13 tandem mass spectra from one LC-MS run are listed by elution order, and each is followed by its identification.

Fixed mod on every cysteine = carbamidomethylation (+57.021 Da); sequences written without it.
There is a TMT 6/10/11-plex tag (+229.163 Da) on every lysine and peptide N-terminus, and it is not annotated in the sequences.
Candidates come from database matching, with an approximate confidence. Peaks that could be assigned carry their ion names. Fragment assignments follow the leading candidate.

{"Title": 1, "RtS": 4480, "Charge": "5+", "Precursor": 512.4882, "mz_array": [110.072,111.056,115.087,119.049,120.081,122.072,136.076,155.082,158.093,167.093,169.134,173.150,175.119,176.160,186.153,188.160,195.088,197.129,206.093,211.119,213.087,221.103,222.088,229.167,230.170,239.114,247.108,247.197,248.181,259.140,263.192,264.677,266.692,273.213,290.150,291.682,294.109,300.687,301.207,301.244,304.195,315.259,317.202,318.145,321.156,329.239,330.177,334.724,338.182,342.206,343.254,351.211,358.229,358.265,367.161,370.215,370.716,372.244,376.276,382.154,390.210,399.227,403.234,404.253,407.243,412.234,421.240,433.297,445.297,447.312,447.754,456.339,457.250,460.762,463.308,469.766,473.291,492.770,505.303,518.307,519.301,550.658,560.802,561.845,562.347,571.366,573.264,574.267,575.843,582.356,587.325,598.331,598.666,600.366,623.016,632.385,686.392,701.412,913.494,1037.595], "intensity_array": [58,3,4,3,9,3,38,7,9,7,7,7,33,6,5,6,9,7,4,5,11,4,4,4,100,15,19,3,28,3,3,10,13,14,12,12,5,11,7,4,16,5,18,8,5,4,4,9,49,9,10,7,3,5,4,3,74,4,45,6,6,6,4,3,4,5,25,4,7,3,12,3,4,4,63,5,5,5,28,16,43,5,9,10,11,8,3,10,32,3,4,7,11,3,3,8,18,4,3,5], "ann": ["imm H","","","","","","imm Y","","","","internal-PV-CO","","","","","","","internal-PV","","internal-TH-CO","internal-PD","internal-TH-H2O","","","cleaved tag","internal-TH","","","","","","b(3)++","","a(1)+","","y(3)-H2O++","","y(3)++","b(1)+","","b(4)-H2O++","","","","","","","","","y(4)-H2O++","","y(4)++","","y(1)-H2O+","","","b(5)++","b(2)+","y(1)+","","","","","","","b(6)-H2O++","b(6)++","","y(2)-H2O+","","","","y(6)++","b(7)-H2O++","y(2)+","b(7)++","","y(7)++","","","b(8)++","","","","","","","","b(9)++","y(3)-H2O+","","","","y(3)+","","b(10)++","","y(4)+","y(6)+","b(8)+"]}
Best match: AARPDTPVIIYM[Oxidation]APDTHSK isolated at M+1
Confidence: strong
Mods: oxidation on M12
Source protein: Uroporphyrinogen decarboxylase (UROD1, R1G0H9)
Taxon: Emiliania huxleyi
Precursor neutral mass: 2557.405 Da (M+1 peak)
Residues the ladder does not order: P4-D5, Y11-M12, P14-D15

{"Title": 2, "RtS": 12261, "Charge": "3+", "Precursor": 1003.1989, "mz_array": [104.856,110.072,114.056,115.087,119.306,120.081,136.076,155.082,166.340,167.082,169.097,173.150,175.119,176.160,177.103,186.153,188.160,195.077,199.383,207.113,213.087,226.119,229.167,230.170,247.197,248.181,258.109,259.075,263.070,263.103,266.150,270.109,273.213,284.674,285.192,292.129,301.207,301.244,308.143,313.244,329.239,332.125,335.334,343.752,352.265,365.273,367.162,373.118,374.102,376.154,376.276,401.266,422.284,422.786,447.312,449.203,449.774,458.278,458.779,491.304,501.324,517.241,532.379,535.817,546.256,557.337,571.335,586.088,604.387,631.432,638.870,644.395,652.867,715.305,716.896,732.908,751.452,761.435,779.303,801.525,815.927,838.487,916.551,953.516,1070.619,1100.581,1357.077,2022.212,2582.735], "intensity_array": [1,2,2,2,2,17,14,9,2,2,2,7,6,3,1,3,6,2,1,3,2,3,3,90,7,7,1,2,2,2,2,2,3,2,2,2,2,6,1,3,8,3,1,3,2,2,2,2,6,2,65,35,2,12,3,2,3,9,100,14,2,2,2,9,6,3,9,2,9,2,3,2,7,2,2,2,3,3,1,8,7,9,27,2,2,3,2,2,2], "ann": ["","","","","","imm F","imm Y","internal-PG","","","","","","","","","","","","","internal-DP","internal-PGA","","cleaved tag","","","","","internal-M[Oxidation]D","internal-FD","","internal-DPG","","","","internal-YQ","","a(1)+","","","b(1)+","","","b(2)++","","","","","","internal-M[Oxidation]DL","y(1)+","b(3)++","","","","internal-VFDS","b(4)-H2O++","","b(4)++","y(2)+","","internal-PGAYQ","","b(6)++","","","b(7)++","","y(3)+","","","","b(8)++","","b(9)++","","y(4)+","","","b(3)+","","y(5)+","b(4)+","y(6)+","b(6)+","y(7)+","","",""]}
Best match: VKDDPGAYQM[Oxidation]DLVFDSFIDK isolated at M+1
Confidence: very strong
Mods: oxidation on M10
Precursor neutral mass: 3006.575 Da (M+1 peak)
Residues the ladder does not order: P5-G6, M10-V13

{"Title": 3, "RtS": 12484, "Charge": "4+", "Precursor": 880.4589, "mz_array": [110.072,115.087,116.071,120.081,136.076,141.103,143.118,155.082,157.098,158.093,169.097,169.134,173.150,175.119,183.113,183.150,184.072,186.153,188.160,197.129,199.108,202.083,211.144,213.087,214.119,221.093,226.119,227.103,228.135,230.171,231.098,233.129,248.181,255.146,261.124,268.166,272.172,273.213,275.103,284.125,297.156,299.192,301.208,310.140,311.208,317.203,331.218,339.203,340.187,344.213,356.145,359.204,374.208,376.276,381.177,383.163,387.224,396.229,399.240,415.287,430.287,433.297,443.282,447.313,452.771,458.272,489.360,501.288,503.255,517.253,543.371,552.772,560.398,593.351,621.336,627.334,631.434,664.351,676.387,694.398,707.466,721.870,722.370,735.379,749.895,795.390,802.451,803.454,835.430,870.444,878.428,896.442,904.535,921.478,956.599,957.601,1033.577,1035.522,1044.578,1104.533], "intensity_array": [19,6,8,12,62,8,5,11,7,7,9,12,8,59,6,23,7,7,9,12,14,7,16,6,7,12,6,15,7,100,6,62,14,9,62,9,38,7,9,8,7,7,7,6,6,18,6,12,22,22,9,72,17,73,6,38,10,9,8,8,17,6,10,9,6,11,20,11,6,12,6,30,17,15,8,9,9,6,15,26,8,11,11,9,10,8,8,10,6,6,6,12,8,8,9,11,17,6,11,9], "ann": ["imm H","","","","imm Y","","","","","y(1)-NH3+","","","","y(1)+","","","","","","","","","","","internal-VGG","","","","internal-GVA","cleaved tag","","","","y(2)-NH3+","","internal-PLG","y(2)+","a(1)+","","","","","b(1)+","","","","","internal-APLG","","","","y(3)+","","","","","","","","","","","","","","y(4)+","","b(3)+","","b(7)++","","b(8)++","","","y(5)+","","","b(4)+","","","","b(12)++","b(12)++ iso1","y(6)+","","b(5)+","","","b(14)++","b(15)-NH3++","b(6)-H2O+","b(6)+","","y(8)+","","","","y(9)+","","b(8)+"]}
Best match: AAEYMTHAPLGALNSVGGVATEINSVNYVSPR isolated at M+1
Confidence: very strong
Mods: only the fixed ones
Source protein: Photosystem II CP43 reaction center protein (psbC, Q4G396)
Taxon: Emiliania huxleyi
Precursor neutral mass: 3517.806 Da (M+1 peak)
Residues the ladder does not order: A2-E3, P9-A12, L13-N14, S15-I23, S25-V26

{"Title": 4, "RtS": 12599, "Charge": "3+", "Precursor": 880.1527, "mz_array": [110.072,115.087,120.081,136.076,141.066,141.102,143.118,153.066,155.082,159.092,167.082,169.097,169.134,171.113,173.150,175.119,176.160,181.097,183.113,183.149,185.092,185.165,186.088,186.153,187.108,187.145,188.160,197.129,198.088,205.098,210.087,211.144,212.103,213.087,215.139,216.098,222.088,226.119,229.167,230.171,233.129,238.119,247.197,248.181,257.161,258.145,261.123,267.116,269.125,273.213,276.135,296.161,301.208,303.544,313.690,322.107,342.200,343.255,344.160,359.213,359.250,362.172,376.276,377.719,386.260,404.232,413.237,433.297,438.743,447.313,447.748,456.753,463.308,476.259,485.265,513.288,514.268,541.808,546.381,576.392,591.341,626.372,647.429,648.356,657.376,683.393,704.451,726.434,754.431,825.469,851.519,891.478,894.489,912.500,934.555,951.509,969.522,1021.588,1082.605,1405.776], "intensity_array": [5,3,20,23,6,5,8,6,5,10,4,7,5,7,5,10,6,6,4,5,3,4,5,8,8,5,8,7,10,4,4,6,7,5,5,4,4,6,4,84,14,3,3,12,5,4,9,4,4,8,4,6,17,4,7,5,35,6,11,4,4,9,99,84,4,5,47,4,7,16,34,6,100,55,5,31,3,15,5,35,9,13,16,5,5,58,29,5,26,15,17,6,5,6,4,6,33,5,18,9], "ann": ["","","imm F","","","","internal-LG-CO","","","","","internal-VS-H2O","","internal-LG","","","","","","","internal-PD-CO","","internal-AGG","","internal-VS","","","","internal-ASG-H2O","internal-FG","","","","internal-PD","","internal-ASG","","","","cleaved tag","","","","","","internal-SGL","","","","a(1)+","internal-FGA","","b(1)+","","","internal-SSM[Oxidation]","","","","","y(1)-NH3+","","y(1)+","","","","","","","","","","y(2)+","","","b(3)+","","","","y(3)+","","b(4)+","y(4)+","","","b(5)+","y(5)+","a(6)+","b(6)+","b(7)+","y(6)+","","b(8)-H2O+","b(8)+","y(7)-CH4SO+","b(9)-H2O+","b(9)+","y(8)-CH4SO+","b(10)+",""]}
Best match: APDLGAASGLVAGGVSSM[Oxidation]FGALSK isolated at M+1
Confidence: very strong
Mods: oxidation on M18
Source protein: Uncharacterized protein (EHUX00137_LOCUS32372, A0A7S3T521)
Taxon: Emiliania huxleyi
Precursor neutral mass: 2637.436 Da (M+1 peak)
Residues the ladder does not order: P2-D3, V11-M18

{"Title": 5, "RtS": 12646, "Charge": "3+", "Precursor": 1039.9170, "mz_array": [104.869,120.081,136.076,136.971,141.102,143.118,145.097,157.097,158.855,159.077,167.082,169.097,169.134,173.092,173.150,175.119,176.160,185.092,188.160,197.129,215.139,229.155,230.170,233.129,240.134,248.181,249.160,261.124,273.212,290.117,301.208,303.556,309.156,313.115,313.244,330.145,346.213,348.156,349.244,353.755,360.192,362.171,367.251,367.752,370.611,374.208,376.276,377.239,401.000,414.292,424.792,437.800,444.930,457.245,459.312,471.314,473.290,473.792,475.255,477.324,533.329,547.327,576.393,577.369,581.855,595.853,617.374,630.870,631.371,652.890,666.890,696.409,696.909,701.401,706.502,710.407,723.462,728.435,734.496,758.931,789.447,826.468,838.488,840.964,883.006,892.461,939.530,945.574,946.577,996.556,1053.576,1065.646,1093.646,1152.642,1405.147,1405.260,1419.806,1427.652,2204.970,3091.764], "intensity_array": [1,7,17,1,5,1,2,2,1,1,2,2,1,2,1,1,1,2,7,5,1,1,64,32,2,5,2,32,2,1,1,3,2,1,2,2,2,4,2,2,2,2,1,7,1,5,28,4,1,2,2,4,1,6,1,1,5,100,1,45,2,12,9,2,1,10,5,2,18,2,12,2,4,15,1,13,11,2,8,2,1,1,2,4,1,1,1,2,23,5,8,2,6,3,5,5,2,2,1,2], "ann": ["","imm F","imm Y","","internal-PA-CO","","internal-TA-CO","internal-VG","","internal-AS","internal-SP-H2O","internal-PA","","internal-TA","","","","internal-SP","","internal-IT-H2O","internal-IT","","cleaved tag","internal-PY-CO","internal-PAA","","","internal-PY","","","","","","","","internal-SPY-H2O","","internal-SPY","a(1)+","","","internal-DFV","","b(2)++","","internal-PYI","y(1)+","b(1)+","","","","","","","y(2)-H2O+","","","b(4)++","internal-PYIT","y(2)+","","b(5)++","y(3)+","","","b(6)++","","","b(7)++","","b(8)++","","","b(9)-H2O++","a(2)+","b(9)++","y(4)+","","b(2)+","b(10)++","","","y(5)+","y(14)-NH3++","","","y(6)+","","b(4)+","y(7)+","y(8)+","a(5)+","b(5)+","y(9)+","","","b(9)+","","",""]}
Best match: FKPDFPAASPYITAVGGTDFVTK isolated at M+1
Confidence: very strong
Mods: only the fixed ones
Precursor neutral mass: 3116.729 Da (M+1 peak)
Residues the ladder does not order: P3-D4, Y11-A14

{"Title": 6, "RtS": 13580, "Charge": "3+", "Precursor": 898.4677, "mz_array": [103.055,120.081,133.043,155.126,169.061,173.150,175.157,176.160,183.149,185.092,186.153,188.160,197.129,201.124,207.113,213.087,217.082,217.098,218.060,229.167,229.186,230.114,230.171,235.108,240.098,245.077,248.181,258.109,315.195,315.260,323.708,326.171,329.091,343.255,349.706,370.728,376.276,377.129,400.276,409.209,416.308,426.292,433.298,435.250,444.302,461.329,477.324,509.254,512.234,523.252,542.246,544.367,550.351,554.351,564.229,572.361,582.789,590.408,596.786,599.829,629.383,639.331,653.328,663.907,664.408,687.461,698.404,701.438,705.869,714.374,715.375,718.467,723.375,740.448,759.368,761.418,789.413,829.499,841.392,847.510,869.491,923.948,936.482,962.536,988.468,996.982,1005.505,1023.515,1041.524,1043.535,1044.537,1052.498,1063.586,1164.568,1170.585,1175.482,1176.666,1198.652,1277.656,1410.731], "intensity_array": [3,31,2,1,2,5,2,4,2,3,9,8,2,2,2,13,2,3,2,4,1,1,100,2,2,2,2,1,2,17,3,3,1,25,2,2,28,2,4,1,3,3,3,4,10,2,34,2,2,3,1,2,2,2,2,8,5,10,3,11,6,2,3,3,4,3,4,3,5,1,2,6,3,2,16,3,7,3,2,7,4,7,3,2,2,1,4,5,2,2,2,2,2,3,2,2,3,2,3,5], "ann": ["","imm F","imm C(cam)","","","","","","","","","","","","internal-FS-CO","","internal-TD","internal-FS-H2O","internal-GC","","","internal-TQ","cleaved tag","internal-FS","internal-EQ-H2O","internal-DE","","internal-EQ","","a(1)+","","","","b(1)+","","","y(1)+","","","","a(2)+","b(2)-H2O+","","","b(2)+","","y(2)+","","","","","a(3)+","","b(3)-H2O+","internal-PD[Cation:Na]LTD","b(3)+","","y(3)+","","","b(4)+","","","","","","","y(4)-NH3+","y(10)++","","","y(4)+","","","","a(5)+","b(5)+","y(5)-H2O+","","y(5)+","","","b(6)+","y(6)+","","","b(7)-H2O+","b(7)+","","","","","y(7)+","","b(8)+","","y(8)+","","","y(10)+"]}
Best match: LTQGCFSFLPDLTDEQITK + a sodium ion in place of a proton (+21.982 Da) (site open)
Confidence: strong
Source protein: Multifunctional fusion protein (rbcS, Q4G3F3)
Taxon: Emiliania huxleyi
Precursor neutral mass: 2692.381 Da

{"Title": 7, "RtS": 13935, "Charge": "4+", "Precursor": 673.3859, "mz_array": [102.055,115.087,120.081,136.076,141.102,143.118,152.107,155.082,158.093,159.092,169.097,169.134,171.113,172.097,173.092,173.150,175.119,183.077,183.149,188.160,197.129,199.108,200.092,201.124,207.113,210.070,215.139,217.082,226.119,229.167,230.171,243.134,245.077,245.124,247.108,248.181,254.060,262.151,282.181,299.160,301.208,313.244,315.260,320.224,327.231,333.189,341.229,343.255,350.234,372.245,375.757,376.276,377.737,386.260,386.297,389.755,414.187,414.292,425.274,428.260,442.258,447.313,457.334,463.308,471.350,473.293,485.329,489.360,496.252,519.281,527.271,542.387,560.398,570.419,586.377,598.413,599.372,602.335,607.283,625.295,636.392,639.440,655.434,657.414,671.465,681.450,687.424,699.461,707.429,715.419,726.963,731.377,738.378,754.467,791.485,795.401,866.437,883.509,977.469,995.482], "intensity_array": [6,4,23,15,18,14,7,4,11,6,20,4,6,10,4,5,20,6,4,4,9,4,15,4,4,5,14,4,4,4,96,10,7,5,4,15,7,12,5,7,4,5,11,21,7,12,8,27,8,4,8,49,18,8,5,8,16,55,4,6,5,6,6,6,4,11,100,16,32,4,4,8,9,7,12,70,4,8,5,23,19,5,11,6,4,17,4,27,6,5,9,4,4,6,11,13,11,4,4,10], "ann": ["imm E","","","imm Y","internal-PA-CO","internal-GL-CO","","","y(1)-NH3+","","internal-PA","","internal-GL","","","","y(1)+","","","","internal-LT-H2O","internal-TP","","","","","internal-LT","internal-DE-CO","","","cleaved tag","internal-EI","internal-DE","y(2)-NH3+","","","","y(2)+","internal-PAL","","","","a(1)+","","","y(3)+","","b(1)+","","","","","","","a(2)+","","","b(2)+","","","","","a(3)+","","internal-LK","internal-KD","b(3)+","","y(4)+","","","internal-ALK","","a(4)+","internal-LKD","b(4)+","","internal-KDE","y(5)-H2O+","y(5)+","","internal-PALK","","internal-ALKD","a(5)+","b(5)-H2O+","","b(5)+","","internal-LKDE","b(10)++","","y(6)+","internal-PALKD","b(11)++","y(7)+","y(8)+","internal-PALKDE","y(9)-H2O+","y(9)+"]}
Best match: LAALTPALKDEIEAGLEYASR isolated at M+1
Confidence: very strong
Mods: only the fixed ones
Source protein: Malate dehydrogenase (EHUX00137_LOCUS3154, A0A6T0FVV8)
Taxon: Emiliania huxleyi
Precursor neutral mass: 2689.514 Da (M+1 peak)
Residues the ladder does not order: P6-D10

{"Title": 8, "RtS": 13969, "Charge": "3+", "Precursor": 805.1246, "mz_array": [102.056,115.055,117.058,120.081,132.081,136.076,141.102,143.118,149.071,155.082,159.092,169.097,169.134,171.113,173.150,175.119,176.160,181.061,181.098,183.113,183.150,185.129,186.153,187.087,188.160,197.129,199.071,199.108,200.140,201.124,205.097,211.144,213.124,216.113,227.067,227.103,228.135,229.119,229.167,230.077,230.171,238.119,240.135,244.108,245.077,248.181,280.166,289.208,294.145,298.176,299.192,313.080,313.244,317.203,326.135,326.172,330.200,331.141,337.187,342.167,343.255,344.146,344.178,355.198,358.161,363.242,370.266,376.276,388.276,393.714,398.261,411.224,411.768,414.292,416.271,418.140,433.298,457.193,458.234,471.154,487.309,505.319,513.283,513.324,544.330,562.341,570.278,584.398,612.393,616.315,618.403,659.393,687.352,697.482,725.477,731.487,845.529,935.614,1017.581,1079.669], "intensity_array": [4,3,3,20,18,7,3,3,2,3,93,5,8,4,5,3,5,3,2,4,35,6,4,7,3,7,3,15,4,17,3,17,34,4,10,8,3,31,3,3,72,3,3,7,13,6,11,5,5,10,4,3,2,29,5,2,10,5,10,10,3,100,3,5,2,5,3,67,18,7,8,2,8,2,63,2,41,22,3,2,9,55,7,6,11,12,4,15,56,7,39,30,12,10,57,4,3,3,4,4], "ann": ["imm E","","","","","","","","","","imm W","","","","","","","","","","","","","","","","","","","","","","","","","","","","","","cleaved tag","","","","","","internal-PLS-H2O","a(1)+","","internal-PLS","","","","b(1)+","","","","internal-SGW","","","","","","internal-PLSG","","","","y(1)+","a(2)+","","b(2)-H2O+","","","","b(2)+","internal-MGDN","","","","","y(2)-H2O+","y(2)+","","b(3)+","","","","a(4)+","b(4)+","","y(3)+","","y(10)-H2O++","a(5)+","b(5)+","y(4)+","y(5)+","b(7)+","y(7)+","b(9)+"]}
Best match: SVPVLPLSGWMGDNLIEK
Confidence: very strong
Mods: only the fixed ones
Precursor mass error: +1.1 ppm
Precursor neutral mass: 2412.352 Da
Specificity: one end was not made by the enzyme
Residues the ladder does not order: P6-L7, S8-G9, W10-M11, G12-D13

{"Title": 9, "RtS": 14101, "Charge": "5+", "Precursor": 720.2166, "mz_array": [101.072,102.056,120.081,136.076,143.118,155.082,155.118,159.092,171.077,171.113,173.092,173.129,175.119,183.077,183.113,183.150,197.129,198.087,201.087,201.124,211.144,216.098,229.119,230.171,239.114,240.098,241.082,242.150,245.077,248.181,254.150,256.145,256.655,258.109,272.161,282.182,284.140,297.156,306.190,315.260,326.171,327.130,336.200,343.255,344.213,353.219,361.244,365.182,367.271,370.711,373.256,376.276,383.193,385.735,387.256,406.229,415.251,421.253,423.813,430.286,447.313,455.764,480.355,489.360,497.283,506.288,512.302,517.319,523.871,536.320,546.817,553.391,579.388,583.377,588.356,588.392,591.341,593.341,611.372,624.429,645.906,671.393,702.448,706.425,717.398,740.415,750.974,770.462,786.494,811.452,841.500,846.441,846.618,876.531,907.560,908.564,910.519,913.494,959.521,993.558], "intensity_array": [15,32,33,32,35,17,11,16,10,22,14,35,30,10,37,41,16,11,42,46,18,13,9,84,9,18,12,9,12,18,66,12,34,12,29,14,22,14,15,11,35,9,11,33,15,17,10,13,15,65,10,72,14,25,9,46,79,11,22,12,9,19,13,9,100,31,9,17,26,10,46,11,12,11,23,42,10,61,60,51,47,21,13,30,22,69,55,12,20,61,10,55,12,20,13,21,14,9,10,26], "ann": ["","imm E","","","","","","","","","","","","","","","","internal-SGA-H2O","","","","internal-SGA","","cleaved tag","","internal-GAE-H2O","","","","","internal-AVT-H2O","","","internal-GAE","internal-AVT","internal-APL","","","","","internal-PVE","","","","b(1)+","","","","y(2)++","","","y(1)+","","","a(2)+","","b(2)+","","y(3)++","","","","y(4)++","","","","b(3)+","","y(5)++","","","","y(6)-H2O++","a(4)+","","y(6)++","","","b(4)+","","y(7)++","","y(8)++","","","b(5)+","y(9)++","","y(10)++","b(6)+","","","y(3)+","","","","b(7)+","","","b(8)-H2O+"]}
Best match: NAPVEAVTVAVTVAESGAEAPLDESILKK isolated at M+1
Confidence: very strong
Mods: only the fixed ones
Source protein: Uncharacterized protein (EMIHUDRAFT_446899, R1DU79)
Taxon: Emiliania huxleyi
Precursor neutral mass: 3596.047 Da (M+1 peak)
Residues the ladder does not order: T8-E19

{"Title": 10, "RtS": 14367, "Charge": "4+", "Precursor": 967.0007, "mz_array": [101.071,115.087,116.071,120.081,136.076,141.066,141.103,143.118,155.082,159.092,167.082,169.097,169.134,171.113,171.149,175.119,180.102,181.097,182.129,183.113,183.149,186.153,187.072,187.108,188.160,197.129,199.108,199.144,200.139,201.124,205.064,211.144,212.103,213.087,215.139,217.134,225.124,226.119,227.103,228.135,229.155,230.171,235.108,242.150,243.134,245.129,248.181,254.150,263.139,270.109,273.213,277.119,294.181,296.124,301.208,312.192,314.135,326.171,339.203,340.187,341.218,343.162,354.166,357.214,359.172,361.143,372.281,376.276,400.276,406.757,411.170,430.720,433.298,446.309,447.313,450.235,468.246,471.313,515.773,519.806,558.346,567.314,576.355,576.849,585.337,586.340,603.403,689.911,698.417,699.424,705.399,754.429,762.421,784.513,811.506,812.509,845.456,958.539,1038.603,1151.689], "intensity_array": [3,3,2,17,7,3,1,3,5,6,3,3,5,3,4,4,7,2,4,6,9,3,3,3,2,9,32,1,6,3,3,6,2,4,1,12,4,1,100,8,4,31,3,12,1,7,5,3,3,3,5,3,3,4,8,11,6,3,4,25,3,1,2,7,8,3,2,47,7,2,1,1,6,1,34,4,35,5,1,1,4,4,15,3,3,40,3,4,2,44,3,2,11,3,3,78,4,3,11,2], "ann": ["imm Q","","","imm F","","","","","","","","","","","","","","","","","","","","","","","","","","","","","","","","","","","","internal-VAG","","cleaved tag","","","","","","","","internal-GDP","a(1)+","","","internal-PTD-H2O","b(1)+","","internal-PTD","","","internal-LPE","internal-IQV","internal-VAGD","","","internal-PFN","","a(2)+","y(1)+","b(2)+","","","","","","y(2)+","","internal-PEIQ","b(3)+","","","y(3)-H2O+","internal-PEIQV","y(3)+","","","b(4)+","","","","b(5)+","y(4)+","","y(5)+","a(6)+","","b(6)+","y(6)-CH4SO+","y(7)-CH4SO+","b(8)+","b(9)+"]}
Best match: AVADLLPEIQVVAGDPFNSSPTDFELM[Oxidation]GEEAK isolated at M+1
Confidence: strong
Mods: oxidation on M27
Source protein: Mg-protoporphyrin IX chelatase (chlI, Q4G388)
Taxon: Emiliania huxleyi
Precursor neutral mass: 3863.974 Da (M+1 peak)
Residues the ladder does not order: P7-E8, Q10-M27

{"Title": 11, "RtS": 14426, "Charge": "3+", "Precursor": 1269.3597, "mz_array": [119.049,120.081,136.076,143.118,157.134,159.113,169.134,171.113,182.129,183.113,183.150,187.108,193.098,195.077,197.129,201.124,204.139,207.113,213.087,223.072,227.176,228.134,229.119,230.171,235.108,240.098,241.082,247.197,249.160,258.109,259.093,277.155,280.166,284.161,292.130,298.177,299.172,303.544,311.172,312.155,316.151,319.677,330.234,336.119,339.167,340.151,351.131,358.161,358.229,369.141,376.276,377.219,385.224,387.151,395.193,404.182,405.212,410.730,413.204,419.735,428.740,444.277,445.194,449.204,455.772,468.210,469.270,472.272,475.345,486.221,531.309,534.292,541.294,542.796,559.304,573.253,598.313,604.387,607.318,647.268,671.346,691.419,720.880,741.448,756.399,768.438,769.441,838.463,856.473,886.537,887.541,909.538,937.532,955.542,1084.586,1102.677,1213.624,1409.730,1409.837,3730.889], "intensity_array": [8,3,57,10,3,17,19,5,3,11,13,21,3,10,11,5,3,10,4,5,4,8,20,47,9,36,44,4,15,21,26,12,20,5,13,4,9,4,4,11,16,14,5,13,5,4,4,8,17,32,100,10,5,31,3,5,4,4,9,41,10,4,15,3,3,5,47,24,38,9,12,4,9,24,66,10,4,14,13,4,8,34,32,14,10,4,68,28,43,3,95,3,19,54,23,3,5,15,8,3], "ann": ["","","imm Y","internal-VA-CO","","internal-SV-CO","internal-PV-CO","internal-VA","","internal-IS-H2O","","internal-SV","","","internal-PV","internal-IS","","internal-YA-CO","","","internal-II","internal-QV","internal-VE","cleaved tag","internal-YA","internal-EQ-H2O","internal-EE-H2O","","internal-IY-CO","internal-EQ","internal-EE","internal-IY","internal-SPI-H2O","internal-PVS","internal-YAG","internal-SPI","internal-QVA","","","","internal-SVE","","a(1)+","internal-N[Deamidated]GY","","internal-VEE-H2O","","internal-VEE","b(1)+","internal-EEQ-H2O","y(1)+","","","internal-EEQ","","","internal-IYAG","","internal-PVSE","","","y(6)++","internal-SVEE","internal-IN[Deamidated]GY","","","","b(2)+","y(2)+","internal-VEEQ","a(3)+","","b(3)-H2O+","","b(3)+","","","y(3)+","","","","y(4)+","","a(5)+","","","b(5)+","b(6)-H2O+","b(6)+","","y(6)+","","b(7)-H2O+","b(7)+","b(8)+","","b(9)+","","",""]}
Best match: QNSPISVEEQVAIIYAGIN[Deamidated]GYLDTIPVSEVK
Confidence: strong
Mods: deamidation on N19
Precursor mass error: +3.4 ppm
Source protein: ATP synthase subunit alpha, chloroplastic (atpA, Q4G397)
Taxon: Emiliania huxleyi
Precursor neutral mass: 3805.057 Da
Residues the ladder does not order: P4-I5, Q10-I25, P26-V27

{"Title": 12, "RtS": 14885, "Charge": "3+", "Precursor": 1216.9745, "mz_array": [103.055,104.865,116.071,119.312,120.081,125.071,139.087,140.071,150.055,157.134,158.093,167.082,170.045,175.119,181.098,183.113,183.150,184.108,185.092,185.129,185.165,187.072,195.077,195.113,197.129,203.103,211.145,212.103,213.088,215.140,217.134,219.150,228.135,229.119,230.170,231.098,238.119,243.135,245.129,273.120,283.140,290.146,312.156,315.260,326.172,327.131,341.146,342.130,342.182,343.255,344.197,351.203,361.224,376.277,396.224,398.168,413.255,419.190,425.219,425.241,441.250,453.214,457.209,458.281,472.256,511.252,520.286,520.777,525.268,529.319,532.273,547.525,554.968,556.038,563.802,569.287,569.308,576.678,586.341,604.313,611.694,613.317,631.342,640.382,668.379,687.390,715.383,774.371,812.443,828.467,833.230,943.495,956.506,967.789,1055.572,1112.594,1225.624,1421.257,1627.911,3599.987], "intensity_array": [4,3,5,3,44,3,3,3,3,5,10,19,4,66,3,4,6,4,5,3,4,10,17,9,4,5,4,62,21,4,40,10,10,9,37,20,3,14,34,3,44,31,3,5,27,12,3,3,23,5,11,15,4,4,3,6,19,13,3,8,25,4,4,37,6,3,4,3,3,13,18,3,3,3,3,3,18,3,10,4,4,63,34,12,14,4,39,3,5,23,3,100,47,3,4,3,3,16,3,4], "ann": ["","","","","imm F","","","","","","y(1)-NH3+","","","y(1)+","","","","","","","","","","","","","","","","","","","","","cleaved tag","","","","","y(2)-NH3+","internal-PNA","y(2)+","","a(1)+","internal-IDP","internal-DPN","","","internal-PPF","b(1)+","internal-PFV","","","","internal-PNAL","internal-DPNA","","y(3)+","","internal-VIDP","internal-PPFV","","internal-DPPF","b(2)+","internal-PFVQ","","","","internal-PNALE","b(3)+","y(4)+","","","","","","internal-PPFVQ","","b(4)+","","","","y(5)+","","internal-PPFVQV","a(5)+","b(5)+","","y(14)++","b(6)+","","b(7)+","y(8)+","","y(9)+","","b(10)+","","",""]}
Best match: IDAGEIDPNALETEVIDPPFVQVPLDVLEDR isolated at M+1
Confidence: very strong
Mods: only the fixed ones
Source protein: magnesium chelatase (EMIHUDRAFT_420555, R1BIU3)
Taxon: Emiliania huxleyi
Precursor neutral mass: 3647.902 Da (M+1 peak)
Residues the ladder does not order: P8-A10, L11-D17, P18-Q22, P24-D26

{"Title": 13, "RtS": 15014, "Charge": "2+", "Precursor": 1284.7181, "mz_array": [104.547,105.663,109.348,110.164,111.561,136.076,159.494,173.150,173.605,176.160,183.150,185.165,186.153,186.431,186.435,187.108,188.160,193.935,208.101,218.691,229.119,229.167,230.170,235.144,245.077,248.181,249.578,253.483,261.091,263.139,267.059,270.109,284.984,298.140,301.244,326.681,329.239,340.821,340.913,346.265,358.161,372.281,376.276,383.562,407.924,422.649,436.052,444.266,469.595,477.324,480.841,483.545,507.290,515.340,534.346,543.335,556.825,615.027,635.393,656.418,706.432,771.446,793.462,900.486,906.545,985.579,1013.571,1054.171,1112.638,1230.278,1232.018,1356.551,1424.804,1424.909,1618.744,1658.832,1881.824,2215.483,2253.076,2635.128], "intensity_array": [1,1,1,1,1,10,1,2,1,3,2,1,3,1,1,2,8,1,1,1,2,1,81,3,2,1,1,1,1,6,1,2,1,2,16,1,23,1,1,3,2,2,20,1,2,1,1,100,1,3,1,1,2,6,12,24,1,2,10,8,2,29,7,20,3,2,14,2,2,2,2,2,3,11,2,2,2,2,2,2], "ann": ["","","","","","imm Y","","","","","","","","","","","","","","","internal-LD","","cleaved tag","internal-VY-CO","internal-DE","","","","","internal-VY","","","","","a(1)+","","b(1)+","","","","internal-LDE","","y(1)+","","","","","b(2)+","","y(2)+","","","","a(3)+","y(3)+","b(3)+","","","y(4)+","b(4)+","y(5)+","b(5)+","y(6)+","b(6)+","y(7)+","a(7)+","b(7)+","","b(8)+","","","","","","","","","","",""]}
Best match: VDVLDELVYVESAISATGTK isolated at M+1
Confidence: very strong
Mods: only the fixed ones
Source protein: Phosphoribulokinase, chloroplastic (EMIHUDRAFT_432636, R1E1E6)
Taxon: Emiliania huxleyi
Precursor neutral mass: 2567.422 Da (M+1 peak)
Residues the ladder does not order: Y9-A13

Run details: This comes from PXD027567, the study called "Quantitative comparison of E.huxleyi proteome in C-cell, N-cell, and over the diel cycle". Source organism: Emiliania huxleyi. The peptides result from digestion with trypsin. Fragmentation by HCD; spectra measured on Q Exactive HF.